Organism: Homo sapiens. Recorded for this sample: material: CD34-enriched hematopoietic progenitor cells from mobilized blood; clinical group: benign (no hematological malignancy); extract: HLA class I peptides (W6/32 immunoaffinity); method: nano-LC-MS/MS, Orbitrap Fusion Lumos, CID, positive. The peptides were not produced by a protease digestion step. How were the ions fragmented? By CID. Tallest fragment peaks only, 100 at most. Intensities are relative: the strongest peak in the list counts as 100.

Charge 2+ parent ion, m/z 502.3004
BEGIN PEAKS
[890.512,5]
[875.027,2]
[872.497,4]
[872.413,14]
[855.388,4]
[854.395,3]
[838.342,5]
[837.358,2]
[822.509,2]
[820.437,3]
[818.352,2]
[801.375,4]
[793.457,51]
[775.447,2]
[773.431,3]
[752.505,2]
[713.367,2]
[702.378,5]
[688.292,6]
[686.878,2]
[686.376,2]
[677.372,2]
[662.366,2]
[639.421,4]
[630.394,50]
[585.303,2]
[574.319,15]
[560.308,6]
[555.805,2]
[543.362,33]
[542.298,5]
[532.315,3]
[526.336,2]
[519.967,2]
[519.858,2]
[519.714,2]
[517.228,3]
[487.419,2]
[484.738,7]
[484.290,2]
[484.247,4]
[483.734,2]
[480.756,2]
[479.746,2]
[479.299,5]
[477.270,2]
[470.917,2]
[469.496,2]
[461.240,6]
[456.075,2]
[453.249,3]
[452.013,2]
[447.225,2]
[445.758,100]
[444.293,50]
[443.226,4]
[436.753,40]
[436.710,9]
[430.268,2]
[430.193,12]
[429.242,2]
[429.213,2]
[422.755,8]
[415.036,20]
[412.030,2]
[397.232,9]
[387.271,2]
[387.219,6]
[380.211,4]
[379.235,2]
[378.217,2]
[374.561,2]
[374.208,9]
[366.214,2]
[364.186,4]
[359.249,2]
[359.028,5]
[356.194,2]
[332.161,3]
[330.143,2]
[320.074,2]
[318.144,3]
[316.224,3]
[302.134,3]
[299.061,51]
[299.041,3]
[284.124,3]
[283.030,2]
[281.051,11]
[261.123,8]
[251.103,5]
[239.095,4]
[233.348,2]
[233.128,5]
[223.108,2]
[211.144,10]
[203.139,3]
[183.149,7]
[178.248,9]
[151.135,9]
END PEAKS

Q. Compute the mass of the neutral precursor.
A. 1002.586 Da, which is the difference m/z − 1.00728 multiplied by 2.

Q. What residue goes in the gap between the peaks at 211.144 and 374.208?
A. Taking the difference yields 163.064, in agreement with tyrosine (Y), residue mass 163.063.

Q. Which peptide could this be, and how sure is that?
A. LPYSVGRVL, probability 99%

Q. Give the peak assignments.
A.
a2 183.149
b2 211.144
int. YS-CO 223.108
int. PY-CO 233.128
int. YS 251.103
int. PY 261.123
b3-H2O 356.194
b3 374.208
b7-H2O++ 378.217
b7++ 387.219
y3 387.271
y7++ 397.232
b8++ 436.753
b4-H2O 443.226
y4 444.293
y8++ 445.758
int. PYSV 447.225
b4 461.240
y5-NH3 526.336
a5 532.315
b5-H2O 542.298
y5 543.362
b5 560.308
y6 630.394
b7 773.431
y7-H2O 775.447
y7 793.457
b8 872.497
y8 890.512

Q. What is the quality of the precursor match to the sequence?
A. From the calculated m/z, 502.3004, an error of 0.0 ppm follows.

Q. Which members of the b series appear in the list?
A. b2, b3, b4, b5, b7 and b8.

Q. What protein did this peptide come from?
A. Protein PRR14L (PRR14L, Q5THK1), residues 1877 to 1885.

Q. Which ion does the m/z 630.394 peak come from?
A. For m/z 630.394, the assignment is y6: the last 6 residues (SVGRVL), charge 1+.